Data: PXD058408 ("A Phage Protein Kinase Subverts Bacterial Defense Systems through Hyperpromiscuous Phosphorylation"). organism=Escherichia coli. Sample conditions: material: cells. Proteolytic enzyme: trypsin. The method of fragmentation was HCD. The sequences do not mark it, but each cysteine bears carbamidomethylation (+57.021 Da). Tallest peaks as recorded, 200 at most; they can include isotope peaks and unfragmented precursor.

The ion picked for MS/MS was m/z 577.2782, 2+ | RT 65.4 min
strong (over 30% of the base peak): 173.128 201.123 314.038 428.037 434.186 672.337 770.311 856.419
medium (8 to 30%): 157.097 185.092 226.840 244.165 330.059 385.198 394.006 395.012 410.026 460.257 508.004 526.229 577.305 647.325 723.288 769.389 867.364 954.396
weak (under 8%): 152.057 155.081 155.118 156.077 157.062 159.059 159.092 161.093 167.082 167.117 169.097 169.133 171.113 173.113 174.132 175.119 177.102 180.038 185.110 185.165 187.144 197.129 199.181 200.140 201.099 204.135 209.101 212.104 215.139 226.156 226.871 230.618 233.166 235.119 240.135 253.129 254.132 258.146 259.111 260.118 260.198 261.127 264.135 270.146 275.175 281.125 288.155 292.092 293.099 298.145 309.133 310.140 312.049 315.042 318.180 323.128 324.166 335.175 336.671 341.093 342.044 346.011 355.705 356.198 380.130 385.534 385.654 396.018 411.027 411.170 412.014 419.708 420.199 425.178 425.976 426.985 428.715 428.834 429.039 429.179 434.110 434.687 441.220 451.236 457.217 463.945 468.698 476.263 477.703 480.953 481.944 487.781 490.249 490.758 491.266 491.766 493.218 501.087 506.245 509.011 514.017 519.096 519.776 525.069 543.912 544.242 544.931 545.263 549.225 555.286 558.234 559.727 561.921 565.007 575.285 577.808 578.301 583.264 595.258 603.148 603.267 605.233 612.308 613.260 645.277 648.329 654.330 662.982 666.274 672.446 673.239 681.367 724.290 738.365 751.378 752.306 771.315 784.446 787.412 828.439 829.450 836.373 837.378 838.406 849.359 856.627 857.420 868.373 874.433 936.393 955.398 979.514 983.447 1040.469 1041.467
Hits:
1) IGFIGCGNMGK - probable, 90%
Molecular formula: C49H80N14O14S2
Calculated monoisotopic mass: 1152.5420 Da
Bonds covered: 8 of 10
From protein: Pyrroline-5-carboxylate reductase (proC, P0A9L8)
Protein's organism: Escherichia coli
Observed mass: 1152.542 Da
Ions assigned: b2 at 171.113 | y2 at 204.135 | b3 at 318.180 | y3 at 335.175 | y5 at 506.245 | y6 at 666.274 | y7 at 723.288 | y7 isotope at 724.290 | y8 at 836.373 | y8 isotope at 837.378 | y9 at 983.447 | y10 at 1040.469 | y10 isotope at 1041.467